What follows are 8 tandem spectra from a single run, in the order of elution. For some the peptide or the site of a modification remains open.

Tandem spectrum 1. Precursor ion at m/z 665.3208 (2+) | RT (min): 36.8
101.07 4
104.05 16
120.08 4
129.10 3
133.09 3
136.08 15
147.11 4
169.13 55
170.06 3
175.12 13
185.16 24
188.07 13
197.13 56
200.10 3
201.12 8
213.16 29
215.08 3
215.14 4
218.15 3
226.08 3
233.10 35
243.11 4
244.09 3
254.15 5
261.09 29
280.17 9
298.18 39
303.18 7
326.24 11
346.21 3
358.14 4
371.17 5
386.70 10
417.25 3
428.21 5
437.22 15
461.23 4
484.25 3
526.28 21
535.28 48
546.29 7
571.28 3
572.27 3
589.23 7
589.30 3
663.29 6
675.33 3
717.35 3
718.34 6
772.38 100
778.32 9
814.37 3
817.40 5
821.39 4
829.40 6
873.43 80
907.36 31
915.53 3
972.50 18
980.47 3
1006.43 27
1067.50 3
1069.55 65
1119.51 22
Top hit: MEPVTPEELER
Conf.: 0.99
Other candidates: n/a
Peak annotations:
101.07 4 unassigned
104.05 16 M immonium
120.08 4 unassigned
129.10 3 unassigned
133.09 3 unassigned
136.08 15 unassigned
147.11 4 unassigned
169.13 55 int(PV-CO)
170.06 3 unassigned
175.12 13 y1
185.16 24 unassigned
188.07 13 unassigned
197.13 56 int(PV)
200.10 3 unassigned
201.12 8 int(VT)
213.16 29 unassigned
215.08 3 unassigned
215.14 4 unassigned
218.15 3 unassigned
226.08 3 unassigned
233.10 35 a2
243.11 4 unassigned
244.09 3 unassigned
254.15 5 unassigned
261.09 29 b2
280.17 9 int(PVT-H2O)
298.18 39 int(PVT)
303.18 7 unassigned
326.24 11 unassigned
346.21 3 unassigned
358.14 4 b3
371.17 5 unassigned
386.70 10 y6(2+)
417.25 3 y3
428.21 5 y7-H2O(2+)
437.22 15 y7(2+)
461.23 4 unassigned
484.25 3 unassigned
526.28 21 y9-H2O(2+)
535.28 48 y9(2+)
546.29 7 y4
571.28 3 unassigned
572.27 3 unassigned
589.23 7 unassigned
589.30 3 unassigned
663.29 6 unassigned
675.33 3 y5
717.35 3 unassigned
718.34 6 unassigned
772.38 100 y6
778.32 9 unassigned
814.37 3 unassigned
817.40 5 unassigned
821.39 4 unassigned
829.40 6 unassigned
873.43 80 y7
907.36 31 unassigned
915.53 3 unassigned
972.50 18 y8
980.47 3 unassigned
1006.43 27 unassigned
1067.50 3 unassigned
1069.55 65 y9
1119.51 22 unassigned

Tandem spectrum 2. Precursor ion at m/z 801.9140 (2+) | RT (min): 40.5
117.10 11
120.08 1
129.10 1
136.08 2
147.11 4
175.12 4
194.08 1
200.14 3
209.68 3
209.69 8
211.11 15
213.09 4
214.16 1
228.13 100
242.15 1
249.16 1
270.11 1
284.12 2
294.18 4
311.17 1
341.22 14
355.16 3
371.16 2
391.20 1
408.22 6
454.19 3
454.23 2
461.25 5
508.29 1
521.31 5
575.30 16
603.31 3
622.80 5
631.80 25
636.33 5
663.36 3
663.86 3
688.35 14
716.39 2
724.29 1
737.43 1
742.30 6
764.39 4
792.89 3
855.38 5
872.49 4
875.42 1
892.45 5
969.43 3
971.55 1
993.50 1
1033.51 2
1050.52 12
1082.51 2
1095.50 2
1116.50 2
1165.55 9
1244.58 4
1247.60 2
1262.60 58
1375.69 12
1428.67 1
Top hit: VQLPDGTQQDINFK
Conf.: 0.90
Other candidates: n/a
Peak annotations:
117.10 11 unassigned
120.08 1 F immonium
129.10 1 y1-H2O
136.08 2 unassigned
147.11 4 y1
175.12 4 unassigned
194.08 1 unassigned
200.14 3 a2
209.68 3 unassigned
209.69 8 unassigned
211.11 15 b2-NH3
213.09 4 int(PD)
214.16 1 int(QL-CO)
228.13 100 b2
242.15 1 int(QL)
249.16 1 unassigned
270.11 1 int(PDG)
284.12 2 unassigned
294.18 4 y2
311.17 1 unassigned
341.22 14 b3
355.16 3 unassigned
371.16 2 int(PDGT)
391.20 1 y3-NH3
408.22 6 y3
454.19 3 unassigned
454.23 2 unassigned
461.25 5 unassigned
508.29 1 unassigned
521.31 5 y4
575.30 16 unassigned
603.31 3 unassigned
622.80 5 y11-H2O(2+)
631.80 25 y11(2+)
636.33 5 y5
663.36 3 unassigned
663.86 3 unassigned
688.35 14 y12(2+)
716.39 2 unassigned
724.29 1 unassigned
737.43 1 unassigned
742.30 6 unassigned
764.39 4 y6
792.89 3 unassigned
855.38 5 unassigned
872.49 4 unassigned
875.42 1 y7-NH3
892.45 5 y7
969.43 3 unassigned
971.55 1 unassigned
993.50 1 y8
1033.51 2 unassigned
1050.52 12 y9
1082.51 2 b10
1095.50 2 unassigned
1116.50 2 unassigned
1165.55 9 y10
1244.58 4 y11-H2O
1247.60 2 unassigned
1262.60 58 y11
1375.69 12 y12
1428.67 1 unassigned

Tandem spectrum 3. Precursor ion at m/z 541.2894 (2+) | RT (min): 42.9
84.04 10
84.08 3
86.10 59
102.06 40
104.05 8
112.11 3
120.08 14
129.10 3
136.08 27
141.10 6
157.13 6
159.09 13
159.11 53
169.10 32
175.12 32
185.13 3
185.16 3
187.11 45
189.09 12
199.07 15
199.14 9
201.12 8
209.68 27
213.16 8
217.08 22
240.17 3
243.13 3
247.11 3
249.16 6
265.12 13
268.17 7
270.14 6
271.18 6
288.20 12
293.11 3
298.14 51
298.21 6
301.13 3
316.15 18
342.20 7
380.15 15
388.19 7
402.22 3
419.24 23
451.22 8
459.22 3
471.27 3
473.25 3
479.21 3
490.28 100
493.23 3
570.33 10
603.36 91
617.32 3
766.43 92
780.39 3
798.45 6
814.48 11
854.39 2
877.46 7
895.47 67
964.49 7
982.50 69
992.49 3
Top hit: VSEYIAMLR
Conf.: 0.99
Other candidates: n/a
Peak annotations:
84.04 10 E-H2O immonium
84.08 3 unassigned
86.10 59 L/I immonium
102.06 40 E immonium
104.05 8 M immonium
112.11 3 unassigned
120.08 14 unassigned
129.10 3 unassigned
136.08 27 Y immonium
141.10 6 unassigned
157.13 6 int(IA-CO)
159.09 13 unassigned
159.11 53 a2
169.10 32 b2-H2O
175.12 32 y1
185.13 3 int(IA)
185.16 3 unassigned
187.11 45 b2
189.09 12 int(SE-CO)
199.07 15 int(SE-H2O)
199.14 9 unassigned
201.12 8 unassigned
209.68 27 unassigned
213.16 8 unassigned
217.08 22 int(SE)
240.17 3 unassigned
243.13 3 unassigned
247.11 3 unassigned
249.16 6 unassigned
265.12 13 int(EY-CO)
268.17 7 unassigned
270.14 6 unassigned
271.18 6 y2-NH3
288.20 12 y2
293.11 3 int(EY)
298.14 51 b3-H2O
298.21 6 unassigned
301.13 3 unassigned
316.15 18 b3
342.20 7 unassigned
380.15 15 int(SEY)
388.19 7 unassigned
402.22 3 y3-NH3
419.24 23 y3
451.22 8 a4
459.22 3 unassigned
471.27 3 unassigned
473.25 3 y4-NH3
479.21 3 b4
490.28 100 y4
493.23 3 int(SEYI)
570.33 10 unassigned
603.36 91 y5
617.32 3 unassigned
766.43 92 y6
780.39 3 unassigned
798.45 6 unassigned
814.48 11 unassigned
854.39 2 unassigned
877.46 7 y7-H2O
895.47 67 y7
964.49 7 y8-H2O
982.50 69 y8
992.49 3 unassigned

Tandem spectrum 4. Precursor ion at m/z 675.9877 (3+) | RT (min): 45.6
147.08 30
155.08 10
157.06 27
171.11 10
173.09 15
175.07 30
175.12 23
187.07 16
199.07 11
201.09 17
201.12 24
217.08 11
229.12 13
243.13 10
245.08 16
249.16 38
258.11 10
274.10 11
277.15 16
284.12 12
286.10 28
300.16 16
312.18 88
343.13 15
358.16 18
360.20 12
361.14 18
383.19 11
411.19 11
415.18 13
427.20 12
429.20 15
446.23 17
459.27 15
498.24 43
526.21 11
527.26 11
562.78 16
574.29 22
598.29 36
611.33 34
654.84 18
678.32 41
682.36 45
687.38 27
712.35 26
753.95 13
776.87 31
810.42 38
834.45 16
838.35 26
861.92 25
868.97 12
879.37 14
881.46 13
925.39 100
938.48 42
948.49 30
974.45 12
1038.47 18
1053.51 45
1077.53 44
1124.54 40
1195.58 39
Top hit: SSEGLEDIAADGAQAIADHR
Conf.: 0.99
Other candidates: n/a
Peak annotations:
147.08 30 a2
155.08 10 unassigned
157.06 27 b2-H2O
171.11 10 int(GL)
173.09 15 unassigned
175.07 30 b2
175.12 23 y1
187.07 16 int(EG)
199.07 11 int(SE-H2O)
201.09 17 unassigned
201.12 24 int(DI-CO)
217.08 11 int(SE)
229.12 13 int(DI)
243.13 10 int(LE)
245.08 16 int(ED)
249.16 38 unassigned
258.11 10 int(AAD)
274.10 11 int(SEG)
277.15 16 unassigned
284.12 12 unassigned
286.10 28 b3-H2O
300.16 16 int(EGL)
312.18 88 y2
343.13 15 b4-H2O
358.16 18 int(LED)
360.20 12 unassigned
361.14 18 b4
383.19 11 unassigned
411.19 11 unassigned
415.18 13 int(GLED)
427.20 12 y3
429.20 15 int(EGLE)
446.23 17 unassigned
459.27 15 unassigned
498.24 43 y4
526.21 11 unassigned
527.26 11 y10(2+)
562.78 16 y11(2+)
574.29 22 unassigned
598.29 36 y12(2+)
611.33 34 y5
654.84 18 y13(2+)
678.32 41 unassigned
682.36 45 y6
687.38 27 unassigned
712.35 26 y14(2+)
753.95 13 unassigned
776.87 31 y15(2+)
810.42 38 y7
834.45 16 unassigned
838.35 26 unassigned
861.92 25 y17(2+)
868.97 12 unassigned
879.37 14 unassigned
881.46 13 y8
925.39 100 unassigned
938.48 42 y9
948.49 30 unassigned
974.45 12 unassigned
1038.47 18 unassigned
1053.51 45 y10
1077.53 44 unassigned
1124.54 40 y11
1195.58 39 y12

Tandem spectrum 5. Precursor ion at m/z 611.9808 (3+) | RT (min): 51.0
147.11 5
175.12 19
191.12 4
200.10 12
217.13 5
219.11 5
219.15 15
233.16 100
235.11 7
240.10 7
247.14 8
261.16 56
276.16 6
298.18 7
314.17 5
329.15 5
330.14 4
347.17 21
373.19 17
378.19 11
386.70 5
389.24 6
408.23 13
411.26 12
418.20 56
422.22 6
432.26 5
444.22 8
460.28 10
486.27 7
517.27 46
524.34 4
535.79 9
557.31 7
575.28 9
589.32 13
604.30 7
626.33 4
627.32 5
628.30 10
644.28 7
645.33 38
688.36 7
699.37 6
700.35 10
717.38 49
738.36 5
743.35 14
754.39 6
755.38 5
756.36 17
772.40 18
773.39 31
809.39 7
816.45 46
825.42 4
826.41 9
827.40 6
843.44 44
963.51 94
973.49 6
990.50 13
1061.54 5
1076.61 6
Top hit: APFQLSQAFAQQVAGDR
Conf.: 0.99
Other candidates: n/a
Peak annotations:
147.11 5 unassigned
175.12 19 y1
191.12 4 unassigned
200.10 12 unassigned
217.13 5 unassigned
219.11 5 unassigned
219.15 15 unassigned
233.16 100 unassigned
235.11 7 unassigned
240.10 7 unassigned
247.14 8 unassigned
261.16 56 unassigned
276.16 6 unassigned
298.18 7 unassigned
314.17 5 y6-H2O(2+)
329.15 5 unassigned
330.14 4 y3-NH3
347.17 21 y3
373.19 17 int(PFQ)
378.19 11 y7-H2O(2+)
386.70 5 unassigned
389.24 6 unassigned
408.23 13 unassigned
411.26 12 unassigned
418.20 56 y4
422.22 6 unassigned
432.26 5 unassigned
444.22 8 b4
460.28 10 unassigned
486.27 7 int(PFQL)
517.27 46 y5
524.34 4 unassigned
535.79 9 unassigned
557.31 7 b5
575.28 9 unassigned
589.32 13 unassigned
604.30 7 unassigned
626.33 4 b6-H2O
627.32 5 b6-NH3
628.30 10 y6-NH3
644.28 7 unassigned
645.33 38 y6
688.36 7 unassigned
699.37 6 unassigned
700.35 10 unassigned
717.38 49 unassigned
738.36 5 unassigned
743.35 14 unassigned
754.39 6 b7-H2O
755.38 5 b7-NH3
756.36 17 y7-NH3
772.40 18 b7
773.39 31 y7
809.39 7 unassigned
816.45 46 unassigned
825.42 4 b8-H2O
826.41 9 b8-NH3
827.40 6 y8-NH3
843.44 44 b8
963.51 94 unassigned
973.49 6 b9-NH3
990.50 13 b9
1061.54 5 b10
1076.61 6 unassigned
Another precursor seems to contribute: FLFVQEAIEK (2+, m/z 612.34): y1 147.11, b2 261.16, y2 276.16, y3 389.24, b3 408.23, y4 460.28, y5 589.32, y6 717.38, y7 816.45, y8 963.51, y9 1076.61

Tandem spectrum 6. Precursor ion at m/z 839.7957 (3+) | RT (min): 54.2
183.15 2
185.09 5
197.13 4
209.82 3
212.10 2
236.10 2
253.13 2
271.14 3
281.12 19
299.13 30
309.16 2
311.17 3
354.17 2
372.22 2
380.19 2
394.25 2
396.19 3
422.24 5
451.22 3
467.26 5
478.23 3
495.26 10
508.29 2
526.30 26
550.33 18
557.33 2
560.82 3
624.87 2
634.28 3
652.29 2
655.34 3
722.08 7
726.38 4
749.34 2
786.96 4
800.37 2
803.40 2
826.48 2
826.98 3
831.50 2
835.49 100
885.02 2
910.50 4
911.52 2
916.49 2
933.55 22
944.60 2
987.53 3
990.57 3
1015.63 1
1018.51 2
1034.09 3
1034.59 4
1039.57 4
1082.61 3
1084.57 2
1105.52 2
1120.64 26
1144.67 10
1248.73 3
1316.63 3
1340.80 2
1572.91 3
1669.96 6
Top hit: (pyro)-QEIPSNPVPPNLKPLALAEPGPQK
Conf.: 0.99
Other candidates: n/a
Peak annotations:
183.15 2 unassigned
185.09 5 int(PS)
197.13 4 int(PV)
209.82 3 unassigned
212.10 2 int(NP)
236.10 2 unassigned
253.13 2 unassigned
271.14 3 unassigned
281.12 19 int(PSN-H2O)
299.13 30 int(PSN)
309.16 2 int(PPN)
311.17 3 int(NPV)
354.17 2 b3
372.22 2 y3
380.19 2 int(PGPQ)
394.25 2 unassigned
396.19 3 int(PSNP)
422.24 5 int(PPNL)
451.22 3 b4
467.26 5 unassigned
478.23 3 unassigned
495.26 10 int(PSNPV)
508.29 2 unassigned
526.30 26 y5
550.33 18 int(PPNLK)
557.33 2 unassigned
560.82 3 y11(2+)
624.87 2 y12(2+)
634.28 3 b6-H2O
652.29 2 b6
655.34 3 y6
722.08 7 y21(3+)
726.38 4 y7
749.34 2 b7
786.96 4 y15(2+)
800.37 2 unassigned
803.40 2 unassigned
826.48 2 y16-H2O(2+)
826.98 3 y16-NH3(2+)
831.50 2 unassigned
835.49 100 y16(2+)
885.02 2 y17(2+)
910.50 4 y9
911.52 2 unassigned
916.49 2 unassigned
933.55 22 y18(2+)
944.60 2 unassigned
987.53 3 unassigned
990.57 3 y19(2+)
1015.63 1 unassigned
1018.51 2 unassigned
1034.09 3 y20(2+)
1034.59 4 y20(2+) M+1
1039.57 4 unassigned
1082.61 3 y21(2+)
1084.57 2 unassigned
1105.52 2 unassigned
1120.64 26 y11
1144.67 10 unassigned
1248.73 3 y12
1316.63 3 unassigned
1340.80 2 unassigned
1572.91 3 y15
1669.96 6 y16

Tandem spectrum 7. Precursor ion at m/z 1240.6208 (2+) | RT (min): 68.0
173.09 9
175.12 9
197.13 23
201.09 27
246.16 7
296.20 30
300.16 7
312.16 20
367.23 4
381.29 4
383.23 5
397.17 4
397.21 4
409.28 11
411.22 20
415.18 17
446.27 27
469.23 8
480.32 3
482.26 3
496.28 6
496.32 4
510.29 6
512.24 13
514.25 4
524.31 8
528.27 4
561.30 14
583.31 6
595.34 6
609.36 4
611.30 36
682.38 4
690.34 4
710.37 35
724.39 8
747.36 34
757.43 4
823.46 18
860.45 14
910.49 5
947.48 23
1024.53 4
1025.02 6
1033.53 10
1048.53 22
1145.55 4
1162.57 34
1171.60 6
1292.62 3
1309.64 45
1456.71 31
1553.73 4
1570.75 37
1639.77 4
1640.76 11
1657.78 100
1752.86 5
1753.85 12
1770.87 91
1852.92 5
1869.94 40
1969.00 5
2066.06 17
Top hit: AEVDPVVLSNFFNTSLGEDSLAR
Conf.: 0.99
Other candidates: n/a
Peak annotations:
173.09 9 a2
175.12 9 y1
197.13 23 int(PV)
201.09 27 b2
246.16 7 y2
296.20 30 int(PVV)
300.16 7 b3
312.16 20 int(VDP)
367.23 4 unassigned
381.29 4 unassigned
383.23 5 unassigned
397.17 4 b4-H2O
397.21 4 unassigned
409.28 11 int(PVVL)
411.22 20 int(VDPV)
415.18 17 b4
446.27 27 y4
469.23 8 unassigned
480.32 3 unassigned
482.26 3 unassigned
496.28 6 unassigned
496.32 4 int(PVVLS)
510.29 6 unassigned
512.24 13 b5
514.25 4 unassigned
524.31 8 unassigned
528.27 4 unassigned
561.30 14 y5
583.31 6 a6
595.34 6 unassigned
609.36 4 unassigned
611.30 36 b6
682.38 4 a7
690.34 4 y6
710.37 35 b7
724.39 8 unassigned
747.36 34 y7
757.43 4 unassigned
823.46 18 b8
860.45 14 y8
910.49 5 b9
947.48 23 y9
1024.53 4 b10
1025.02 6 y19-NH3(2+)
1033.53 10 y19(2+)
1048.53 22 y10
1145.55 4 y11-NH3
1162.57 34 y11
1171.60 6 b11
1292.62 3 y12-NH3
1309.64 45 y12
1456.71 31 y13
1553.73 4 y14-NH3
1570.75 37 y14
1639.77 4 y15-H2O
1640.76 11 y15-NH3
1657.78 100 y15
1752.86 5 y16-H2O
1753.85 12 y16-NH3
1770.87 91 y16
1852.92 5 y17-NH3
1869.94 40 y17
1969.00 5 y18
2066.06 17 y19

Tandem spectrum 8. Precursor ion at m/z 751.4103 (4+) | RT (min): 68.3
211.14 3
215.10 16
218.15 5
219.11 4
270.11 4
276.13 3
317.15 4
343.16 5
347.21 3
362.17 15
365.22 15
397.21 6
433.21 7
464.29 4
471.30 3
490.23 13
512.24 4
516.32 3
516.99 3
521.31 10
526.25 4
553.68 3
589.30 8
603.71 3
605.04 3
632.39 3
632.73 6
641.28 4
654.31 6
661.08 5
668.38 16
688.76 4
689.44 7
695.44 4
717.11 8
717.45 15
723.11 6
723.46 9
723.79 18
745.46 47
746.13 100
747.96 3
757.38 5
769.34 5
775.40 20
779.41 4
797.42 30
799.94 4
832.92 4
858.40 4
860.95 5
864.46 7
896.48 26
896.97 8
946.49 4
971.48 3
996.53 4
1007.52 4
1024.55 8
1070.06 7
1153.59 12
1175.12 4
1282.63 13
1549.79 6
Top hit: ALLADGLPIFSLAQSRPSLDDVYLAATGK
Conf.: 0.60
Other candidates: n/a
Peak annotations:
211.14 3 unassigned
215.10 16 unassigned
218.15 5 unassigned
219.11 4 unassigned
270.11 4 unassigned
276.13 3 unassigned
317.15 4 unassigned
343.16 5 unassigned
347.21 3 unassigned
362.17 15 unassigned
365.22 15 unassigned
397.21 6 unassigned
433.21 7 unassigned
464.29 4 unassigned
471.30 3 unassigned
490.23 13 unassigned
512.24 4 unassigned
516.32 3 unassigned
516.99 3 unassigned
521.31 10 unassigned
526.25 4 unassigned
553.68 3 unassigned
589.30 8 unassigned
603.71 3 unassigned
605.04 3 unassigned
632.39 3 unassigned
632.73 6 unassigned
641.28 4 unassigned
654.31 6 unassigned
661.08 5 unassigned
668.38 16 unassigned
688.76 4 unassigned
689.44 7 unassigned
695.44 4 unassigned
717.11 8 unassigned
717.45 15 unassigned
723.11 6 unassigned
723.46 9 unassigned
723.79 18 unassigned
745.46 47 unassigned
746.13 100 unassigned
747.96 3 unassigned
757.38 5 unassigned
769.34 5 unassigned
775.40 20 unassigned
779.41 4 unassigned
797.42 30 unassigned
799.94 4 unassigned
832.92 4 unassigned
858.40 4 unassigned
860.95 5 y16(2+)
864.46 7 unassigned
896.48 26 y17(2+)
896.97 8 unassigned
946.49 4 unassigned
971.48 3 unassigned
996.53 4 y19(2+)
1007.52 4 unassigned
1024.55 8 unassigned
1070.06 7 y20(2+)
1153.59 12 unassigned
1175.12 4 y22(2+)
1282.63 13 unassigned
1549.79 6 unassigned

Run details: The sample was taken from Synechocystis sp. PCC 6803 substr. GT-I. The study asks why oscillating transcription under day-night cycles does not translate into oscillating protein levels in cyanobacteria. Synechocystis sp. PCC 6803 was grown in a turbidostat photobioreactor under an artificial sinusoidal day-night light regime and sampled at five diurnal time points in duplicate. The runs are the shotgun proteomics layer of a transcriptome, translatome and proteome comparison. The sample: strain: PCC 6803 substrain GT-I; material: cells; medium: BG-11; setting: turbidostat photobioreactor, artificial day-night light regime, 7% CO2. The peptides come from proteins digested with trypsin. Tandem mass spectra were obtained on Q Exactive HF by means of HCD fragmentation.